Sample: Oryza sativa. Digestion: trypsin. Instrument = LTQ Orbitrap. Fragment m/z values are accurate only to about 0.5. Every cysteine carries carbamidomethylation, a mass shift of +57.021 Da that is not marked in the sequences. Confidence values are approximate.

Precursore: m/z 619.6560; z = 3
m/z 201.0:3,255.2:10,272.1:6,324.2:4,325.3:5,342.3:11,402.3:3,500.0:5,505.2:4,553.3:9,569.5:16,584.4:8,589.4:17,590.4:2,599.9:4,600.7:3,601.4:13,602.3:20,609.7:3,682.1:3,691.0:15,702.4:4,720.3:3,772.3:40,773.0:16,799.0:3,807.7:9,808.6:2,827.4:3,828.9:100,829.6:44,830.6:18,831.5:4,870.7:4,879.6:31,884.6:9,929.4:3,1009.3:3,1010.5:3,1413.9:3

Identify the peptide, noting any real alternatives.
  VTLYQDAHVPDNFIPK (99%)

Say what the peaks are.
y14 2+ at 828.9, y13 2+ at 772.3, y15 2+ at 879.6, y10 2+ at 569.5, y12 2+ at 691.0, y5-NH3 at 601.4, b14 2+ at 807.7, y14 3+ at 553.3, b9-H2O 2+ at 505.2, b6-H2O at 702.4, b9-NH3 at 1010.5, y8 at 929.4, b2 at 201.0, b6 at 720.3